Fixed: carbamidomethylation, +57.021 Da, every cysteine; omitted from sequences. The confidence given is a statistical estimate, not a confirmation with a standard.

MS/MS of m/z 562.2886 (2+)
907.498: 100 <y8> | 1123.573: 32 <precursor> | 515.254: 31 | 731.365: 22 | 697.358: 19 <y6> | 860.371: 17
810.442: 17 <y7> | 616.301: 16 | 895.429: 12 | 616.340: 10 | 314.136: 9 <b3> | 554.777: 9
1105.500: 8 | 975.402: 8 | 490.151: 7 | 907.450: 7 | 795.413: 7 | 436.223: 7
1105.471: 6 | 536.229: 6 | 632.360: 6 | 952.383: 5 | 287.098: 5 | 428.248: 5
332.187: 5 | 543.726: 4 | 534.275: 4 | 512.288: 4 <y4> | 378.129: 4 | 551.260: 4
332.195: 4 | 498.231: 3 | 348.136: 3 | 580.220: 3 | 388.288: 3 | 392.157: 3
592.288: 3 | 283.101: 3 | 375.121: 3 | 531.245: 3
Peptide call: SEPIGQHIDK, high, 90%
Mods: none
Chemical formula: C48H78N14O17
Precursor error: -3.8 ppm
Matched intensity: 43%
Protein: Uncharacterized RNA-binding protein YGR250C (YGR250C, P53316)
Organism: Saccharomyces cerevisiae
Likely co-fragmented peptide: NNYDGNLNAK [z=2] - y3 332.195, b3 392.157, y6 616.340, y7 731.365

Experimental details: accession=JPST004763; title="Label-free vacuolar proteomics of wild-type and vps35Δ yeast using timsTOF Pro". The sample analysed here came from Saccharomyces cerevisiae. Sample details: strain: BY4741; material: isolated vacuoles; genotype: vps35 deletion; time: stationary phase. Cleaved with trypsin. Spectrometer: timsTOF Pro.